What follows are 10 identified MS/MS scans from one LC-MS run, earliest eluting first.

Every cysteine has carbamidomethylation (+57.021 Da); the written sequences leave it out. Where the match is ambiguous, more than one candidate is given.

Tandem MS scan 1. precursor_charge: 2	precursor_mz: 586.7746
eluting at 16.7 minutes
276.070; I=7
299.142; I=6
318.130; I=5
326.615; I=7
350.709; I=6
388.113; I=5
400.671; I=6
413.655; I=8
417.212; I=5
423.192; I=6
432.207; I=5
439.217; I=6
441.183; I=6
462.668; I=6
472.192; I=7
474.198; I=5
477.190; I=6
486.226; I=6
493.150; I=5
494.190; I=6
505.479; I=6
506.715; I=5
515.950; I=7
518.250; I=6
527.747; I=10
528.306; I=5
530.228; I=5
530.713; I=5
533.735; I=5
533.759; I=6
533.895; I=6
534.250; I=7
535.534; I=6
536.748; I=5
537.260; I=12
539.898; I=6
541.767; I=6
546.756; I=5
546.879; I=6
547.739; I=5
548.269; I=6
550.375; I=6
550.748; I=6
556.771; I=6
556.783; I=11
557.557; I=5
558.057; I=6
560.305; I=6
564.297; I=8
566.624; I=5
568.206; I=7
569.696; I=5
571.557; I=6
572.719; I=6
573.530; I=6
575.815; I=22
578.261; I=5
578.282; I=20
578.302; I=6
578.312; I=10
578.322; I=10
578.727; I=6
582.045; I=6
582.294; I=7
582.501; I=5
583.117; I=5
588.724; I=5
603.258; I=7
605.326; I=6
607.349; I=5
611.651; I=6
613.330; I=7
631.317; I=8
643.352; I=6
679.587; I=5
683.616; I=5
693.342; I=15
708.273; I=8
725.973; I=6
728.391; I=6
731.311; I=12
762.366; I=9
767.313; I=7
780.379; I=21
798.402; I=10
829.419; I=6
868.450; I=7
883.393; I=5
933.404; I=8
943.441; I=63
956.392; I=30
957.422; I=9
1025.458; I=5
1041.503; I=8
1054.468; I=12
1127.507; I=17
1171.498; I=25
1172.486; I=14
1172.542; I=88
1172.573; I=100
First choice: TQYSDTQTTK
How sure: very likely, 90%
Molecular formula: C48H77N13O21; Calculated monoisotopic mass: 1171.5357 Da; Observed mass: 1171.535 Da; Order taken from the database: T1-Q2, T6-K10
Marked peaks: 527.747 is y9-NH3++, 560.305 is y5-H2O+, 578.261 is precursor-NH3++, 578.312 is y5+, 693.342 is y6+, 762.366 is y7-H2O+, 780.379 is y7+, 943.441 is y8+, 1054.468 is y9-NH3+, 1172.542 is precursor+

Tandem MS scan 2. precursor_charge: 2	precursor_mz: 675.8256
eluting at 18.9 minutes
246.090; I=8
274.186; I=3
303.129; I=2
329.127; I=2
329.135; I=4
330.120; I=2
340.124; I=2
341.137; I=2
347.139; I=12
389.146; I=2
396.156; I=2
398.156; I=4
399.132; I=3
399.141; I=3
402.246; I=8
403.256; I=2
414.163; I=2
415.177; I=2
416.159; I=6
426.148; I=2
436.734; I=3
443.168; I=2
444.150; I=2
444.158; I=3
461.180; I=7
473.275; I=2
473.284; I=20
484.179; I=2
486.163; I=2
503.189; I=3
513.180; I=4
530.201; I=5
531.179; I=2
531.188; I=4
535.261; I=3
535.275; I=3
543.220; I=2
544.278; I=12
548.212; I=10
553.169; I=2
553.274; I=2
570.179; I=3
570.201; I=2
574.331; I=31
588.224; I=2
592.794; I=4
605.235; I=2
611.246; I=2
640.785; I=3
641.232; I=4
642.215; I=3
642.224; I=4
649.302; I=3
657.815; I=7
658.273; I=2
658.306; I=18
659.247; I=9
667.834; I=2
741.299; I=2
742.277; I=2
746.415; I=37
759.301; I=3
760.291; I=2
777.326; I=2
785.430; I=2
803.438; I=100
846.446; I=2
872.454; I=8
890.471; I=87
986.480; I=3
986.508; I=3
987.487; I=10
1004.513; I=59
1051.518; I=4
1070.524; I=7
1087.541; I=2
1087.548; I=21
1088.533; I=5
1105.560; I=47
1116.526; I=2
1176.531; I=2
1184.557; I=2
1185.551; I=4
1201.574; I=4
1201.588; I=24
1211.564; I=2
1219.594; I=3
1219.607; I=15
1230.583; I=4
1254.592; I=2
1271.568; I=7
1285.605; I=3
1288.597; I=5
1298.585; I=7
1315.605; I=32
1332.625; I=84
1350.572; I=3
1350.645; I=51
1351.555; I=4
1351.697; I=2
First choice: MNTNSGATTAQVR
How sure: near certain, 99%
Molecular formula: C52H91N19O21S; Calculated monoisotopic mass: 1349.6358 Da; From protein: T9SS C-terminal target domain-containing protein (D1632_18005, A0A3M7L8A7); Observed mass: 1349.637 Da; Order taken from the database: A7-T8
Marked peaks: 246.090 is b2+, 274.186 is y2+, 303.129 is int. TNS, 329.127 is b3-H2O+, 347.139 is b3+, 402.246 is y3+, 436.734 is y9-H2O++, 443.168 is b4-H2O+, 444.158 is b4-NH3+, 461.180 is b4+, 473.284 is y4+, 530.201 is b5-H2O+, 531.188 is b5-NH3+, 544.278 is y11-H2O++, 548.212 is b5+, 574.331 is y5+, 605.235 is b6+, 659.247 is b7-NH3+, 746.415 is y7+, 760.291 is b8-NH3+, 777.326 is b8+, 785.430 is y8-H2O+, 803.438 is y8+, 872.454 is y9-H2O+, 890.471 is y9+, 986.508 is y10-H2O+, 987.487 is y10-NH3+, 1004.513 is y10+, 1087.548 is y11-H2O+, 1088.533 is y11-NH3+, 1105.560 is y11+, 1176.531 is b12+, 1201.588 is y12-H2O+, 1219.607 is y12+, 1350.645 is precursor+

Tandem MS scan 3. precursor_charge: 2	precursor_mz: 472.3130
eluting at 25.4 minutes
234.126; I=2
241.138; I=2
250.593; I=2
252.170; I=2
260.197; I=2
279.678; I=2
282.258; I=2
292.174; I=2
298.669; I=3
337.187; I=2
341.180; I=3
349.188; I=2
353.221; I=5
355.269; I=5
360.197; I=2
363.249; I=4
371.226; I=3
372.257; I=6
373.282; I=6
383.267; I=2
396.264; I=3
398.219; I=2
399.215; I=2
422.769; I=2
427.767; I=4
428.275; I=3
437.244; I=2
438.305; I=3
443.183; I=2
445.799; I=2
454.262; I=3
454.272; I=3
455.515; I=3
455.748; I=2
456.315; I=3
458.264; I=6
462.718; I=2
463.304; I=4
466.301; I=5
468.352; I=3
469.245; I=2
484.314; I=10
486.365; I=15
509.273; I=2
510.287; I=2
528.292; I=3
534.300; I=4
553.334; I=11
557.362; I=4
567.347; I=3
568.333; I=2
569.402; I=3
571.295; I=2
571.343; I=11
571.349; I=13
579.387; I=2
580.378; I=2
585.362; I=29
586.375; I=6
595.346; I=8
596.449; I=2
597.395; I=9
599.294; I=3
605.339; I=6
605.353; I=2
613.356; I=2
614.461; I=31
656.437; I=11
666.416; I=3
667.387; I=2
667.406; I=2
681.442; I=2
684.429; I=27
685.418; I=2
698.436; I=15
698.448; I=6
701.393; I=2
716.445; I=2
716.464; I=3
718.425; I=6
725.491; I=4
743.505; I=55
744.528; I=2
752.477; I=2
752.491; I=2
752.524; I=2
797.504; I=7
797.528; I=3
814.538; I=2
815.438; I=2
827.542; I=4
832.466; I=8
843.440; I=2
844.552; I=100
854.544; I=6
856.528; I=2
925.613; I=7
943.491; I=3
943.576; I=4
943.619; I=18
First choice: VTEKLIIK
How sure: near certain, 99%
Molecular formula: C44H82N10O12; Calculated monoisotopic mass: 942.6114 Da; Observed mass: 942.611 Da; Order taken from the database: I7-K8
Marked peaks: 260.197 is y2+, 355.269 is y3-H2O+, 363.249 is y6-H2O++, 372.257 is y6++, 373.282 is y3+, 458.264 is b4+, 463.304 is precursor-H2O++, 468.352 is y4-H2O+, 484.314 is int. EKLI, 486.365 is y4+, 553.334 is b5-H2O+, 571.343 is b5+, 614.461 is y5+, 656.437 is a6+, 666.416 is b6-H2O+, 667.406 is b6-NH3+, 684.429 is b6+, 725.491 is y6-H2O+, 743.505 is y6+, 844.552 is y7+, 943.619 is precursor+

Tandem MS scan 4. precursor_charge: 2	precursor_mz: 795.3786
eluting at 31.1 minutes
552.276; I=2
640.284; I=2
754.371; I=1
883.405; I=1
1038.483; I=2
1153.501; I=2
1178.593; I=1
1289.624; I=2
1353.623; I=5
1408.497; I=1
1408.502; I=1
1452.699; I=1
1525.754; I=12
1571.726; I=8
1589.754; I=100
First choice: HVSLDGNNLGFM[+15.9949]GGR
How sure: very likely, 90%
Molecular formula: C66H104N22O22S; Calculated monoisotopic mass: 1588.7416 Da; From protein: Uncharacterized protein (D1632_03640, A0A3M7LEC0); Observed mass: 1588.743 Da; Order taken from the database: S3-L4, G6-L9, G10-R15
Marked peaks: 552.276 is b5+, 640.284 is y6+, 1038.483 is y10+, 1153.501 is y11+, 1289.624 is y13-CH4SO+, 1353.623 is y13+, 1452.699 is y14+, 1589.754 is precursor+

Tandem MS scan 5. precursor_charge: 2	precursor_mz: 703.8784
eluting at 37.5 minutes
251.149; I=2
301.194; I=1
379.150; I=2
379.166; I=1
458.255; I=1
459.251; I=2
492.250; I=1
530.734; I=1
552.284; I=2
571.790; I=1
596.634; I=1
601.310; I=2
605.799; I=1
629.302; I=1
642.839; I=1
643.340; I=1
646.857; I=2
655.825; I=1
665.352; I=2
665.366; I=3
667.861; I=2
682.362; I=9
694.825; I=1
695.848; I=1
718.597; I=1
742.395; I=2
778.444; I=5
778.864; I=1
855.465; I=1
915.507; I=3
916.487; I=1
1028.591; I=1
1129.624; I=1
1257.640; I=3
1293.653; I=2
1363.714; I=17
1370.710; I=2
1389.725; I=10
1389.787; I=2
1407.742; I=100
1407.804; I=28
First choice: NYTLHIISNGFK
How sure: very likely, 90%
Molecular formula: C65H99N17O18; Calculated monoisotopic mass: 1405.7354 Da; Observed mass: 1405.742 Da; Order taken from the database: S8-K12
Marked peaks: 379.166 is b3+, 458.255 is y8++, 492.250 is b4+, 552.284 is y5+, 601.310 is a5+, 629.302 is b5+, 646.857 is y11++, 665.366 is y6+, 742.395 is b6+, 778.444 is y7+, 855.465 is b7+, 915.507 is y8+, 1028.591 is y9+, 1129.624 is y10+

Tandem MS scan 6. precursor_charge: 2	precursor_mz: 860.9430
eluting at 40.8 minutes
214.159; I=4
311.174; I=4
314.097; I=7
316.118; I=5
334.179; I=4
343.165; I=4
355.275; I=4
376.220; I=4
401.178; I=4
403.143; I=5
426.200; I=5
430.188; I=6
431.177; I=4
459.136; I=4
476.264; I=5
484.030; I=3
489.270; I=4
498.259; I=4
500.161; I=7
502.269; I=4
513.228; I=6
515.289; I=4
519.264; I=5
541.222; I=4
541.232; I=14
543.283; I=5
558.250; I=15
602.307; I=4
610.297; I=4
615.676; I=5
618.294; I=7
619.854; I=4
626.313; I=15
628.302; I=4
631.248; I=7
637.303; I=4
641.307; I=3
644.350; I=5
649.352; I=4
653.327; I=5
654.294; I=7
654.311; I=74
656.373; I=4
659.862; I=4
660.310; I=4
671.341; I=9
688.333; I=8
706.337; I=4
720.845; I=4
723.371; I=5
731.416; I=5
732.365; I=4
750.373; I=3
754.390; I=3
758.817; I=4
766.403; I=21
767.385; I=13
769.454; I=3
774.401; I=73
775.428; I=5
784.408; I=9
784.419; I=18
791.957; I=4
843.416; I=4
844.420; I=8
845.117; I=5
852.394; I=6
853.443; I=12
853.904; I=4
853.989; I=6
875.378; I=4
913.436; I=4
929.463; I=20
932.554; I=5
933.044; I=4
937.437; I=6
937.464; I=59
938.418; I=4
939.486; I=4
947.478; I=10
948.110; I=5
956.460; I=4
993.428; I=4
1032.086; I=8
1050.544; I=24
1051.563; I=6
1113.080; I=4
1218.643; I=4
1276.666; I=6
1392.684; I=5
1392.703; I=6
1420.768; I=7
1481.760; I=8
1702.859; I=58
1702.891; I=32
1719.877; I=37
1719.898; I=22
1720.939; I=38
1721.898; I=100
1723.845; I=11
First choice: QISDNLLYPTSDNIK
How sure: very likely, 90%
Molecular formula: C75H121N19O27; Calculated monoisotopic mass: 1719.8679 Da; From protein: Uncharacterized protein (D1632_04400, A0A3M7LFU8); Observed mass: 1719.871 Da; Order taken from the database: Q1-S3, D4-N5, P9-S11, D12-K15
Marked peaks: 214.159 is a2+, 311.174 is b3-H2O+, 426.200 is b4-H2O+, 489.270 is y4+, 541.222 is b5-NH3+, 558.250 is b5+, 653.327 is b6-H2O+, 654.311 is b6-NH3+, 660.310 is y6-NH3+, 671.341 is b6+, 688.333 is y12-NH3++, 766.403 is b7-H2O+, 767.385 is b7-NH3+, 774.401 is y7+, 784.419 is b7+, 929.463 is b8-H2O+, 937.464 is y8+, 947.478 is b8+, 1050.544 is y9+, 1392.703 is y12+

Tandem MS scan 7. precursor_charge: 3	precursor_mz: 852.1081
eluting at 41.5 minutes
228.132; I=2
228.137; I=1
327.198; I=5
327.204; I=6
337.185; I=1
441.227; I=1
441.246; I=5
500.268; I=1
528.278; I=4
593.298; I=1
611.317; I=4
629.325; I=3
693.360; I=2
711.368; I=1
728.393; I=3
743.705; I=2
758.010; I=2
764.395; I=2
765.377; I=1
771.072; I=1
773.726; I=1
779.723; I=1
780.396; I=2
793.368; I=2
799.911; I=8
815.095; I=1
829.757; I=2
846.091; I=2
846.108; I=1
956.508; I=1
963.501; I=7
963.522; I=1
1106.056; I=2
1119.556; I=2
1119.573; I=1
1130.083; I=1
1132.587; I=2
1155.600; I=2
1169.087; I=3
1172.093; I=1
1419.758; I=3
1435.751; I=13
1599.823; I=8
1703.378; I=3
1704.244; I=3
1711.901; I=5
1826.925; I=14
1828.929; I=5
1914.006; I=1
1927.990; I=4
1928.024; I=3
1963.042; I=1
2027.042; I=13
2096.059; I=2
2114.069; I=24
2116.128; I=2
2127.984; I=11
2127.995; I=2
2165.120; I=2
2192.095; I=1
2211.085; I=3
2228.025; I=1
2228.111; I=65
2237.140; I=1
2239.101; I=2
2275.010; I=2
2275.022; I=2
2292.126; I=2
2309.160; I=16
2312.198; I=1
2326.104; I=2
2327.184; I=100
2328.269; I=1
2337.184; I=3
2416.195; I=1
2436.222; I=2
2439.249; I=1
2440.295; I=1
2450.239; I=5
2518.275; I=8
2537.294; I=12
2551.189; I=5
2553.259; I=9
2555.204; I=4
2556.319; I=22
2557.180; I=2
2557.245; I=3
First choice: NIVNSTVDIYPSQVKDVM[+15.9949]TISSK
How sure: very likely, 90%
Molecular formula: C110H184N28O39S; Calculated monoisotopic mass: 2553.2996 Da; From protein: T9SS C-terminal target domain-containing protein (D1632_17680, A0A3M7L6A9); Observed mass: 2553.302 Da; Order taken from the database: P11-K23
Marked peaks: 228.137 is b2+, 327.204 is b3+, 441.246 is b4+, 528.278 is b5+, 611.317 is b6-H2O+, 629.325 is b6+, 711.368 is b7-NH3+, 728.393 is b7+, 764.395 is y7-NH3+, 799.911 is y14++, 846.108 is precursor-H2O+++, 956.508 is b9+, 963.501 is y17++, 1106.056 is y20-NH3++, 1119.573 is b10+, 1435.751 is y13+, 1711.901 is y15+, 1826.925 is y16+, 1963.042 is y18-CH4SO+, 2027.042 is y18+, 2096.059 is y19-H2O+, 2114.069 is y19+, 2211.085 is y20-NH3+, 2228.111 is y20+, 2309.160 is y21-H2O+, 2327.184 is y21+, 2440.295 is y22+

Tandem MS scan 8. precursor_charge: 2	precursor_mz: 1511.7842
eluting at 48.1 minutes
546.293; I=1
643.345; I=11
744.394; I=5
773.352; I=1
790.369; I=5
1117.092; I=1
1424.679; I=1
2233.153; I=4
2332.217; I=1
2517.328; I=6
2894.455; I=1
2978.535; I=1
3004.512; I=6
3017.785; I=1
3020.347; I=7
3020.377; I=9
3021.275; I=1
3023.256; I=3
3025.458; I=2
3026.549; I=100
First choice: INYDANVPTDHLAGPAFQIQITPPSTNK
How sure: very likely, 90%
Molecular formula: C135H208N36O43; Calculated monoisotopic mass: 3021.5196 Da; Observed mass: 3021.554 Da; Order taken from the database: I1-D4, A5-N6, P8-A13, G14-I21, P24-K28
Marked peaks: 546.293 is y5+, 643.345 is y6+, 744.394 is y7+, 773.352 is b7-NH3+, 790.369 is b7+, 1117.092 is y21++, 1424.679 is b13+, 2233.153 is y21+, 2332.217 is y22+, 2517.328 is y24+

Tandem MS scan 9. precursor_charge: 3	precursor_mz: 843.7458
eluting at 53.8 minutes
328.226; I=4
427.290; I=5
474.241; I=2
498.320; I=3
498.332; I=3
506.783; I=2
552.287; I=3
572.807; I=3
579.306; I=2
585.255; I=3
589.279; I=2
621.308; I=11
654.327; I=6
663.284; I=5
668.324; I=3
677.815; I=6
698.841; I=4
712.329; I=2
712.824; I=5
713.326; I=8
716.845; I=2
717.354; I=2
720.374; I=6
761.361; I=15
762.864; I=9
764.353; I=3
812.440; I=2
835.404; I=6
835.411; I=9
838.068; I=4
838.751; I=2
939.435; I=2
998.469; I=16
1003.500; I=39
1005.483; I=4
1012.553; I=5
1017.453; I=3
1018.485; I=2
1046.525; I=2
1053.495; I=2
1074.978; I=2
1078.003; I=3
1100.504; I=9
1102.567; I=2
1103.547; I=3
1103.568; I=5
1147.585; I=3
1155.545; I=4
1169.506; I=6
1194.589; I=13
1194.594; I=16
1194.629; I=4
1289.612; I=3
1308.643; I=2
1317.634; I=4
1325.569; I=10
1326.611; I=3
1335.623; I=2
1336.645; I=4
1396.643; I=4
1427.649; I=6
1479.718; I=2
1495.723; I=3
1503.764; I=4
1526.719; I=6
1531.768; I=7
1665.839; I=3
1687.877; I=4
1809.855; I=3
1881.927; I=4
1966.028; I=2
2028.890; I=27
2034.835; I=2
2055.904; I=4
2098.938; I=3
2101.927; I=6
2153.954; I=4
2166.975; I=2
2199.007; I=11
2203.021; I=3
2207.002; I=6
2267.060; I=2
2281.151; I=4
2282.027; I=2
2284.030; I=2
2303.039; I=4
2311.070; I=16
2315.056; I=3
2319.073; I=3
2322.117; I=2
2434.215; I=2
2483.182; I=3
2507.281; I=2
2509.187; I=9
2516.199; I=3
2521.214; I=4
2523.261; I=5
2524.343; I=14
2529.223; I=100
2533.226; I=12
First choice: IKAPDWTVTYCPVYDVFNANR
How sure: near certain, 99%
Molecular formula: C116H169N29O33S; Calculated monoisotopic mass: 2528.2158 Da; From protein: Peptidase C1A papain C-terminal domain-containing protein (D1632_06025, A0A3M7LAY4); Observed mass: 2528.216 Da; Order taken from the database: I1-T7, V8-T9, N18-R21
Marked peaks: 474.241 is y4+, 506.783 is b9++, 579.306 is b10-H2O++, 589.279 is y10-NH3++, 621.308 is y5+, 668.324 is b11++, 677.815 is y11++, 716.845 is b12++, 720.374 is y6+, 812.440 is b7+, 835.404 is y7+, 838.068 is precursor-NH3+++, 998.469 is y8+, 1012.553 is b9+, 1100.504 is y18-NH3++, 1194.589 is y10+, 1317.634 is b11-H2O+, 1335.623 is b11+, 1503.764 is a13+, 1531.768 is b13+, 1809.855 is b15+, 2101.927 is y17-H2O+, 2199.007 is y18-H2O+, 2529.223 is precursor+

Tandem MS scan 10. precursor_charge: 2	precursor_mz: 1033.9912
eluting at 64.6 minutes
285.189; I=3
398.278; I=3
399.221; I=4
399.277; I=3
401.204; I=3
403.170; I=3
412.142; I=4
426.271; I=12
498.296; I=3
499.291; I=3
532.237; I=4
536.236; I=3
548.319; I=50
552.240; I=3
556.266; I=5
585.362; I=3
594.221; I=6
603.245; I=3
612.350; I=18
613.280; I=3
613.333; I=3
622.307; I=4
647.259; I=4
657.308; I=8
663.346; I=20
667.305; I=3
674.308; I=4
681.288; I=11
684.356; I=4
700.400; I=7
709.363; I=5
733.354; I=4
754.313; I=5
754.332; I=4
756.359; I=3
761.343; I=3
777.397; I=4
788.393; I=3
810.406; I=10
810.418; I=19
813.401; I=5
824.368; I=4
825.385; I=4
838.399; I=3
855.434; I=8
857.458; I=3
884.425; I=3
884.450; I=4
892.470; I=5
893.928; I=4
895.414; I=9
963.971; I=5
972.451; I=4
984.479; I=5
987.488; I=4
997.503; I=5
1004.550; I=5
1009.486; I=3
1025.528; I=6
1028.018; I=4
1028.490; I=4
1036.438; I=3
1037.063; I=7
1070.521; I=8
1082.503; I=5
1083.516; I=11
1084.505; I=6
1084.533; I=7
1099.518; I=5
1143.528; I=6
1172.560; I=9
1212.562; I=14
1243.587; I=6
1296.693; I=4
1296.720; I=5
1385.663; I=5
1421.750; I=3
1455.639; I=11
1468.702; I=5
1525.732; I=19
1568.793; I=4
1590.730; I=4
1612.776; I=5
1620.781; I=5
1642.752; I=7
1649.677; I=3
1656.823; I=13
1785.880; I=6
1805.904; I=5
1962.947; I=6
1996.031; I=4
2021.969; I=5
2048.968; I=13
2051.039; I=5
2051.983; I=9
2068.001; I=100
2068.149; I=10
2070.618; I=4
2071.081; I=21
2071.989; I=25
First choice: AAGLLWNEESWFDPYLR
How sure: very likely, 90%
Molecular formula: C98H135N23O27; Calculated monoisotopic mass: 2065.9898 Da; Observed mass: 2065.968 Da; Order taken from the database: A1-L5, N7-E8, S10-W11, P14-R17
Marked peaks: 398.278 is a5+, 426.271 is b5+, 548.319 is y4+, 612.350 is b6+, 663.346 is y5+, 709.363 is b7-NH3+, 810.418 is y6+, 855.434 is b8+, 984.479 is b9+, 1083.516 is y8+, 1212.562 is y9+, 1455.639 is y11+

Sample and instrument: The analysed material came from Chryseobacterium nematophagum. Experimental condition: material: culture supernatant (secreted proteins); genotype: wild type; time: overnight culture; extract: TCA precipitation. Protein cleavage by trypsin. Instrument | timsTOF HT.